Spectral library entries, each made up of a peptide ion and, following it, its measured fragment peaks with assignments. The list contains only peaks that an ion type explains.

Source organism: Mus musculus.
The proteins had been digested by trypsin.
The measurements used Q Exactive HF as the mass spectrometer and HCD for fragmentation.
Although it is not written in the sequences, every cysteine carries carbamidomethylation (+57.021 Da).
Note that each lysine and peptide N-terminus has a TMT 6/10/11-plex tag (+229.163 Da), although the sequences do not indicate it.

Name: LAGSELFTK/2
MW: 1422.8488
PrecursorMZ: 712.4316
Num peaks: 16
120.081 47 immonium F
230.170 999 cleaved tag
315.259 175 a1
343.253 206 b1
376.276 131 y1
386.296 32 a2
414.292 96 b2
471.313 38 b3
477.324 47 y2
558.345 25 b4
624.390 78 y3
659.393 97 a5
687.389 118 b5
800.472 148 b6
947.541 28 b7
1081.609 40 y8
Est. probability: 99%